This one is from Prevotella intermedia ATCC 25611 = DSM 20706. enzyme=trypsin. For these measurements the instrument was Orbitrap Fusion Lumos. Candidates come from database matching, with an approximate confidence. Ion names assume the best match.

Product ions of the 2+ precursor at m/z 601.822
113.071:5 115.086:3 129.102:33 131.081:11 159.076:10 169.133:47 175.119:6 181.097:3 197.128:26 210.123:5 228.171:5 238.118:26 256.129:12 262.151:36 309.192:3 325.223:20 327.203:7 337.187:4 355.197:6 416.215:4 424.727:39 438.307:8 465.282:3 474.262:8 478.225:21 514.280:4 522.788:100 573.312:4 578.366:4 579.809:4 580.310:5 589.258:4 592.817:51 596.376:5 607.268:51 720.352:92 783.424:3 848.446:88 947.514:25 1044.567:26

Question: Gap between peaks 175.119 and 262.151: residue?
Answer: The peaks are 87.032 apart, matching serine (S) with residue mass 87.032.

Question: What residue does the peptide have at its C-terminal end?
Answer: Arginine (R).

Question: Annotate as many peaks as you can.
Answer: 175.119 -> y(1), 262.151 -> y(2), 478.225 -> y(4), 607.268 -> y(5), 720.352 -> y(6), 848.446 -> y(7), 424.727 -> y(7)^2, 947.514 -> y(8), 474.262 -> y(8)^2, 1044.567 -> y(9), 522.788 -> y(9)^2, 573.312 -> y(10)^2, 159.076 -> b(2), 256.129 -> b(3), 355.197 -> b(4), 596.376 -> b(6), 589.258 -> y(5)-H2O, 416.215 -> y(7)-NH3^2, 238.118 -> b(3)-H2O, 337.187 -> b(4)-H2O, 465.282 -> b(5)-H2O, 578.366 -> b(6)-H2O, 131.081 -> a(2), 327.203 -> a(4), 592.817 -> precursor-H2O^2, 169.133 -> int. PV-CO, 197.128 -> int. PV, 228.171 -> int. VK, 325.223 -> int. PVK, 438.307 -> int. PVKI

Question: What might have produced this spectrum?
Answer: GTPVKIESESR (confident, 99%)

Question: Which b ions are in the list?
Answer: b2, b3, b4 and b6.

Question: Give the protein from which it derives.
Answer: Outer membrane protein beta-barrel domain-containing protein (CTI18_01050, A0A2G8I922), residues 68 to 78; number of other genes with the same peptide: 2.

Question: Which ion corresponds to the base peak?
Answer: Peak at m/z 522.788, assigned y(9)^2: the last 9 residues (PVKIESESR), charge 2+.

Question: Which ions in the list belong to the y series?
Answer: y1, y2, y4, y5, y6, y7, y8, y9 and y10.